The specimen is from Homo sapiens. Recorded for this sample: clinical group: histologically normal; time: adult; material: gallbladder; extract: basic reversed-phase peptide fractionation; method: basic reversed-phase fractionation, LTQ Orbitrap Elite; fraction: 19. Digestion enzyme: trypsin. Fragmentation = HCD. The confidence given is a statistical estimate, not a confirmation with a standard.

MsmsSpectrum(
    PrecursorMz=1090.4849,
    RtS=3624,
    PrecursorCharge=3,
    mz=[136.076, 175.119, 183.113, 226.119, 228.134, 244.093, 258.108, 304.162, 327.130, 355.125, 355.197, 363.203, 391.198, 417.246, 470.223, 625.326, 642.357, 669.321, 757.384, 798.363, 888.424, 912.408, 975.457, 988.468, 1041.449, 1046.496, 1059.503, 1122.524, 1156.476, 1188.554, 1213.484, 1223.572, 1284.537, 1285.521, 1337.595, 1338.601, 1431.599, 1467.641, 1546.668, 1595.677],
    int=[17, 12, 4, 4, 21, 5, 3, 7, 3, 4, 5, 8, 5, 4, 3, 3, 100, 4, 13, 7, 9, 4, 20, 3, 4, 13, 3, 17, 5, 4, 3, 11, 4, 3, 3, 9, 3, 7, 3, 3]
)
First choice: AGVYPEKDQAENEDGAQEN(deam)TFSMDPQLER
Estimated confidence: near certain
Close rivals: -
Modified residues: deamidation on N19
Cleavages seen: 17 of 28
Organism: Homo sapiens
Interpreted peaks:
642.357 → y5
228.134 → b3
975.457 → y8
1122.524 → y9
136.076 → imm(Y)
757.384 → y6
175.119 → y1
1223.572 → y10
888.424 → y7
1338.601 → y11
363.203 → a4
1467.641 → y12
304.162 → y2
391.198 → b4
244.093 → DQ internal
355.197 → PEK internal
1041.449 → y18(2+)
1188.554 → b11
669.321 → PEKDQA internal
417.246 → y3
226.119 → PQ internal
1546.668 → b14
1431.599 → y25-17(2+)
988.468 → b9
258.108 → QE internal
470.223 → PEKD internal
625.326 → y5-17
1059.503 → b10